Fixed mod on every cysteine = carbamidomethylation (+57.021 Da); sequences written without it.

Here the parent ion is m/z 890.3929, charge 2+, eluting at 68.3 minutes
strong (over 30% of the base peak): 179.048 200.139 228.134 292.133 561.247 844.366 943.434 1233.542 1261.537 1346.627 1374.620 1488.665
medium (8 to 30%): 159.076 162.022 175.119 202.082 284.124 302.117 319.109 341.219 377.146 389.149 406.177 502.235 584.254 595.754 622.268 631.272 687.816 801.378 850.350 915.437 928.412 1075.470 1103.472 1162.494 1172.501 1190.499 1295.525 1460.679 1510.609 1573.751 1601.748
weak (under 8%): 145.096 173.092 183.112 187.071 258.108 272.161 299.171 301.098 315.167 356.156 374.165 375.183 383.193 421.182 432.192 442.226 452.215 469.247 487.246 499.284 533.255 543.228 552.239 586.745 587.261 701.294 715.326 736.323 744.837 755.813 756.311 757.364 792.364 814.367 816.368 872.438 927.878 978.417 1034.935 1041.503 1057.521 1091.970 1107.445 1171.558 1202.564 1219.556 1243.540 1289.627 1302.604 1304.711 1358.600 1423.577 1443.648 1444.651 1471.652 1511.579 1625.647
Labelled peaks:
* 159.076 = a2
* 179.048 = y1
* 187.071 = b2
* 200.139 = int. LN-CO
* 228.134 = int. LN
* 272.161 = int. SAL
* 284.124 = int. PGE
* 292.133 = y2
* 299.171 = int. ALN
* 301.098 = int. CSA-H2O
* 319.109 = int. CSA
* 341.219 = int. LNL
* 375.183 = int. MSR
* 383.193 = int. PGEV
* 389.149 = y3-NH3
* 406.177 = y3
* 432.192 = int. CSAL
* 502.235 = y4-NH3
* 533.255 = a5
* 543.228 = int. PGEVC
* 552.239 = b10^2
* 561.247 = b5
* 586.745 = b11-H2O^2
* 595.754 = b11^2
* 622.268 = b12-H2O^2
* 631.272 = b12^2
* 687.816 = b13^2
* 715.326 = b7
* 736.323 = b14-NH3^2
* 744.837 = b14^2
* 792.364 = b15-H2O^2
* 801.378 = b15^2
* 816.368 = a8
* 844.366 = b8
* 915.437 = a9
* 943.434 = b9
* 1075.470 = a10
* 1103.472 = b10
* 1172.501 = b11-H2O
* 1190.499 = b11
* 1219.556 = y11
* 1233.542 = a12
* 1261.537 = b12
* 1346.627 = a13
* 1374.620 = b13
* 1460.679 = a14
* 1471.652 = b14-NH3
* 1488.665 = b14
* 1573.751 = a15
* 1601.748 = b15
Suggested sequence: GEMSRPGEVCSALNLC
Conf.: very high
Molecular formula: C70H118N22O26S3
Calculated mass: 1778.7750 Da
Mass error: -2.1 ppm
Explained intensity: 75%
Cleavages seen: 11 of 15
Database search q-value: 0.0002
Protein match: Prosaposin (PSAP, P07602)
Position in protein: 123-138
Species: Homo sapiens
Neutral mass: 1778.771 Da
Stretches of unproven order: G1-E2, M3-R5, P6-G7

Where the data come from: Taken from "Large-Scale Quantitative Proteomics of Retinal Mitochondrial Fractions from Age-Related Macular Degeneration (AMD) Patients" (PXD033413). Taxon: Homo sapiens. The sample: material: retinal pigment epithelium, organelle-enriched fraction; clinical group: early AMD (Minnesota Grading System stage 2). The enzyme used for digestion was trypsin. Measured on Orbitrap Fusion Lumos.